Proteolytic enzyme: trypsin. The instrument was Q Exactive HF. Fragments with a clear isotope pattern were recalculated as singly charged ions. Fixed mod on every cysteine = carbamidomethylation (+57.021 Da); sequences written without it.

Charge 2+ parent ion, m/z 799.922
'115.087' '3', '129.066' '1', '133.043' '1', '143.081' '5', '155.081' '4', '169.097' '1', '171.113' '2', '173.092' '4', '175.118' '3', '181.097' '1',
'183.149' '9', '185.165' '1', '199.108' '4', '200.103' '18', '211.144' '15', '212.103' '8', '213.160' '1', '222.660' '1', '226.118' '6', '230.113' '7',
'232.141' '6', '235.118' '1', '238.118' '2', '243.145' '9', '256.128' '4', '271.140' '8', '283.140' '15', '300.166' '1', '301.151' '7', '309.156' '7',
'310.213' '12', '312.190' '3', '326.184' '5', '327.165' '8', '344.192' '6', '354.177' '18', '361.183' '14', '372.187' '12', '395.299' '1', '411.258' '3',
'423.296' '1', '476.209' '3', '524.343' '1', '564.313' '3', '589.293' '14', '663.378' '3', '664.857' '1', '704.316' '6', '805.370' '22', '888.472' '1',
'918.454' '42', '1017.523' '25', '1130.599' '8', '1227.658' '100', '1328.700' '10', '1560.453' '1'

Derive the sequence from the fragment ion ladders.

Precursor at m/z 799.922 and 2+, hence neutral mass 1597.829 Da.

Beginning at water plus a proton (19.018), read the y ions from the C-terminus:
y1 175.118: +156.100 = R
y2 232.141: +57.023 = G
y3 361.183: +129.042 = E
y4 476.209: +115.026 = D
y5 589.293: +113.084 = L/I
y6 704.316: +115.023 = D
y7 805.370: +101.054 = T
y8 918.454: +113.084 = L/I
y9 1017.523: +99.069 = V
y10 1130.599: +113.076 = L/I
y11 1227.658: +97.059 = P
y12 1328.700: +101.042 = T
MH+ - last y ion: 270.14 = a mass that would fit N + R

For the b series, read from the N-terminus and start from a proton (1.007):
b2 143.081: +142.074 = a gap consistent with A + A
b3 200.103: +57.022 = G
b4 271.140: +71.037 = A
b5 372.187: +101.047 = T

Combined: <142.074>GATPLVLTDLDEGR. These steps give only the mass of each gap. I and L are not distinguished.

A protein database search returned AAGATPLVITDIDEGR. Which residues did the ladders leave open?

142.074 = AA (calculated 142.074)
Calculated mass 1597.831 Da; observed 1597.829 Da.

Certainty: almost certain
Fragment matches:
* 1227.658 = y11
* 918.454 = y8
* 1017.523 = y9
* 805.370 = y7
* 200.103 = b3
* 354.177 = b5-H2O
* 211.144 = int PL
* 361.183 = y3
* 589.293 = y5
* 372.187 = b5
* 310.213 = int PLV
* 1328.700 = y12
* 243.145 = a4
* 183.149 = int PL-CO
* 212.103 = int GAT-H2O
* 1130.599 = y10
* 271.140 = b4
* 327.165 = int GATP
* 230.113 = int GAT
* 301.151 = int AGAT
* 232.141 = y2
* 704.316 = y6
* 344.192 = a5
* 143.081 = b2
* 199.108 = int TP
* 173.092 = int AT
* 155.081 = int AT-H2O
* 115.087 = a2
* 175.118 = y1
* 312.190 = int TPL
* 411.258 = int TPLV
* 564.313 = b7-H2O
* 663.378 = b8-H2O
* 476.209 = y4
* 171.113 = int TP-CO
* 181.097 = int TP-H2O
* 664.857 = y12^2
* 423.296 = int PLVI
* 129.066 = int AG
* 524.343 = int PLVIT
* 185.165 = int LV-CO
* 213.160 = int LV